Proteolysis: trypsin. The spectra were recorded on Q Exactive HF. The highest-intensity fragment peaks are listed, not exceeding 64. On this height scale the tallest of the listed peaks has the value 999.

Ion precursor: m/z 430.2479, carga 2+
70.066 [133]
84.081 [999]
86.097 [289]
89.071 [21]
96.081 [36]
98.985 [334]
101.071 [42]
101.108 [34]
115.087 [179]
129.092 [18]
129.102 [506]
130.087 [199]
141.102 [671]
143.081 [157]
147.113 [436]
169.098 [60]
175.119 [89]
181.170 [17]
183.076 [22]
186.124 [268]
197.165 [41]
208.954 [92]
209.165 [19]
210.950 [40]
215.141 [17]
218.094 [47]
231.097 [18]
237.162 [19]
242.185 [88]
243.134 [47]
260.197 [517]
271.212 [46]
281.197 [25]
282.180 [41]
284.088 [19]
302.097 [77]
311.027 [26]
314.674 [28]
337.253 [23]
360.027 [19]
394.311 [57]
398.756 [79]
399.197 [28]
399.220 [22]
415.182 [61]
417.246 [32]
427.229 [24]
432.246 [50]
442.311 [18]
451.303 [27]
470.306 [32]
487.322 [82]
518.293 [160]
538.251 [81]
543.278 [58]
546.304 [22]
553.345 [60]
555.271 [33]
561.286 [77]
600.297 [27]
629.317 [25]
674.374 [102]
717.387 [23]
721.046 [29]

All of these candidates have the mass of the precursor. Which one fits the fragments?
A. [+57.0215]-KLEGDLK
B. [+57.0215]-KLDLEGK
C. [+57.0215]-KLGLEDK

A ([+57.0215]-KLEGDLK).

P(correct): 90%
Marked peaks: immonium K-NH3 = 84.081; y2 = 260.197; y1-H2O = 129.102; y1 = 147.113; immonium L/I = 86.097; b1 = 186.124; y1-NH3 = 130.087; y6 = 674.374; y2-H2O = 242.185; y5 = 561.286; int EGD = 302.097; int LEGD = 415.182; y5-H2O = 543.278; y4 = 432.246; a2 = 271.212; b2-NH3 = 282.180; immonium K = 101.108; b5 = 600.297; b2-H2O = 281.197; int EGD-H2O = 284.088